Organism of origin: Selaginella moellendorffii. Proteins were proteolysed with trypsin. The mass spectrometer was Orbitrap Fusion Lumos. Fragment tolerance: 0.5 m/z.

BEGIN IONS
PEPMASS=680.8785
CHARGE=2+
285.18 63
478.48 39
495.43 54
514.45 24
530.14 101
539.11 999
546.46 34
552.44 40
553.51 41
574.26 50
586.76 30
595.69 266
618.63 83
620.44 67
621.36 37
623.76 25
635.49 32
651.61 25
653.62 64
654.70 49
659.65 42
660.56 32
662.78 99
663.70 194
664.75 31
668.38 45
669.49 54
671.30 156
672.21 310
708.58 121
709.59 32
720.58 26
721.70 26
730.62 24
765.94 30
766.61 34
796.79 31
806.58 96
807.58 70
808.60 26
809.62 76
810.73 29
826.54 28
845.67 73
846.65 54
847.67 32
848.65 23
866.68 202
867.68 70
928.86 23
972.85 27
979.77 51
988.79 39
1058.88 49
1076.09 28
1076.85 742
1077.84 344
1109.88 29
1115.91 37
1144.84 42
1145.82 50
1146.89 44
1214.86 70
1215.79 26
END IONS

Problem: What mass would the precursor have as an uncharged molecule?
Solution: Computed: 1359.742 Da. Method: (m/z − 1.00728) × 2.

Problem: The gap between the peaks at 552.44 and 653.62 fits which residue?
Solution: Spacing 101.18 -> threonine (T), residue mass 101.05.

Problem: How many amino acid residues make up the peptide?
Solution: Peptide length = 13 residues.

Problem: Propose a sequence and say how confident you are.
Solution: GNLPLGTGYEIVK
Chance of being right: 99%

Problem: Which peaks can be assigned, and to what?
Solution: y10^2+ at 539.11; y10 at 1076.85; y10 iso1 at 1077.84; parent-H2O^2+ at 672.21; y11^2+ at 595.69; y8 at 866.68; y6 at 708.58; y10-H2O^2+ at 530.14; y7 at 809.62; a9 at 845.67; y8 iso1 at 867.68; b12 at 1214.86; b7 at 653.62; b5 at 495.43; y9 at 979.77; y10-H2O at 1058.88; b6 at 552.44; b5-NH3 at 478.48; b11 at 1115.91; y6 iso1 at 709.59; b7-H2O at 635.49; y7 iso1 at 810.73; b12 iso1 at 1215.79; y5 at 651.61

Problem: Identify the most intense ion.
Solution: That's y10^2+ at m/z 539.11, in other words the last 10 residues (PLGTGYEIVK), charge 2+.

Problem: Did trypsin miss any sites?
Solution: Count: 0.